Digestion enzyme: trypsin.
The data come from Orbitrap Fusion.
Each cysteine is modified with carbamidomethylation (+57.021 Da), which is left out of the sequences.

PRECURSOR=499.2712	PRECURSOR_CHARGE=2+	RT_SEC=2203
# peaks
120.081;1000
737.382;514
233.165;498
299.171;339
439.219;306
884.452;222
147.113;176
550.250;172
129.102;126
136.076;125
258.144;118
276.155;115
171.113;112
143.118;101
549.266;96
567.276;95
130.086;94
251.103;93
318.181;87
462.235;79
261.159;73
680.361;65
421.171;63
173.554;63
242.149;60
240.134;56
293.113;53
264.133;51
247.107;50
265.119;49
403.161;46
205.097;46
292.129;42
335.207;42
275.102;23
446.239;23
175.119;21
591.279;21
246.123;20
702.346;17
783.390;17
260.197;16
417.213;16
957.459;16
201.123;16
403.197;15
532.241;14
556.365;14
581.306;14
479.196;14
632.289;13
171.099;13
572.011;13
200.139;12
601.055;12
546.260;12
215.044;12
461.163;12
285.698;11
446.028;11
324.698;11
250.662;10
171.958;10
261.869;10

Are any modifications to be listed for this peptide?
Negative.

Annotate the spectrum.
147.113 (y1 +K); 276.155 (y2 +E); 439.219 (y3 +Y); 567.276 (y4 +Q); 680.361 (y5 +L); 737.382 (y6 +G); 884.452 (y7 +F); 261.159 (b2 +LF); 318.181 (b3 +G); 129.102 (y1-H2O); 130.086 (y1-NH3); 258.144 (y2-H2O); 549.266 (y4-H2O); 550.250 (y4-NH3); 233.165 (a2); 143.118 (int(GL-CO)); 171.113 (int(GL)); 205.097 (int(FG)); 242.149 (int(LQ)); 264.133 (int(QY-CO)); 265.119 (int(YE-CO)); 275.102 (int(YE-H2O)); 292.129 (int(QY)); 293.113 (int(YE)); 299.171 (int(GLQ)); 403.161 (int(QYE-H2O)); 421.171 (int(QYE)); 446.239 (int(FGLQ)); 462.235 (int(GLQY)); 120.081 (imm F); 136.076 (imm Y)

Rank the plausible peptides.
LFGLQYEK
Chance of being right: 99%

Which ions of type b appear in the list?
b2 and b3.

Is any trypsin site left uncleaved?
It has none.

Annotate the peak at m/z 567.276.
Peak m/z 567.276 -> y4: the last 4 residues (QYEK), charge 1+.

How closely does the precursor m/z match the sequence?
Taking 499.2713 as the calculated m/z, the error equals -0.2 ppm.